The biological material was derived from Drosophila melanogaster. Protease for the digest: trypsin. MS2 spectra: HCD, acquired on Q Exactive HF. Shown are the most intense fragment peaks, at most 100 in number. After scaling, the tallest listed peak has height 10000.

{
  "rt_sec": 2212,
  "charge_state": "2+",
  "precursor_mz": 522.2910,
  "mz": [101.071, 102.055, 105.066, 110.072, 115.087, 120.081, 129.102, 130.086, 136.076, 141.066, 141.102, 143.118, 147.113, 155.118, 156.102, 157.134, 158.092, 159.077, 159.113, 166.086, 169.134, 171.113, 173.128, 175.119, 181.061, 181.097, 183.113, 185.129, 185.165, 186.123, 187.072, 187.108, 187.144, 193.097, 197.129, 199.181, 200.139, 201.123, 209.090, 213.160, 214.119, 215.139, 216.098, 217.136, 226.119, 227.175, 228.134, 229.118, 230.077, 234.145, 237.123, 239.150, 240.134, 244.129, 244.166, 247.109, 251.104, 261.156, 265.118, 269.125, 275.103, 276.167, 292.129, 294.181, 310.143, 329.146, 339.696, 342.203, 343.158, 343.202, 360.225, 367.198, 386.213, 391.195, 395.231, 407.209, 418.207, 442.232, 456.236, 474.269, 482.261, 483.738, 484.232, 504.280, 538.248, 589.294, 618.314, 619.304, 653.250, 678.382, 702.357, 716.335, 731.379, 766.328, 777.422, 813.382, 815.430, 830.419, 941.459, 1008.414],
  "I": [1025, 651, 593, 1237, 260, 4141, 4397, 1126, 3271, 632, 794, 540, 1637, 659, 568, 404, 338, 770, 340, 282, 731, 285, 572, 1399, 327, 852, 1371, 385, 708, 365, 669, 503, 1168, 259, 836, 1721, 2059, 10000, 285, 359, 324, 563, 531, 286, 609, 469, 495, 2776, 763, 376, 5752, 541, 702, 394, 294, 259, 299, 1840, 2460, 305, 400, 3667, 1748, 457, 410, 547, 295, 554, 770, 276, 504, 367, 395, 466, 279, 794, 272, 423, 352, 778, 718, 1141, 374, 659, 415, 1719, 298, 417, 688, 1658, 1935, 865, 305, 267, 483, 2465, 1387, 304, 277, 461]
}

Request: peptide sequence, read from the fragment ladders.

With m/z 522.2910 and charge 2+, the precursor has a neutral mass of 1042.567 Da.

We read the y series from the C-terminus, starting from water plus a proton (19.018):
y1 147.113: +128.095 = K
y2 261.156: +114.043 = N
y3 360.225: +99.069 = V
y4 474.269: +114.044 = N
y5 589.294: +115.025 = D
Step from the final y ion to the whole peptide (MH+): 454.28 = residues not identified by this step

b series, reading in from the N-terminus, initial value a proton (1.007):
b2 229.118: +228.111 = a gap that could be D + L/I, or E + V, or M + P
b3 342.203: +113.085 = L/I

From b 342.203, y 589.294 and the neutral mass: 113.09 = L/I

What the steps support is <228.111>LLDNVNK; they leave the rest open. L = Leu or Ile.

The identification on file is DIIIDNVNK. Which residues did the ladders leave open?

- DI: calculated 228.111, observed 228.111
Peptide mass: 1042.566 Da (calculated).

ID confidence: almost certain
Ion assignments: [(129.102, "y1-H2O"), (130.086, "y1-NH3"), (147.113, "y1"), (201.123, "a2"), (229.118, "b2"), (244.129, "y2-NH3"), (261.156, "y2"), (329.146, "int. DNV"), (342.203, "b3"), (343.202, "y3-NH3"), (360.225, "y3"), (442.232, "int. IDNV"), (474.269, "y4"), (589.294, "y5")]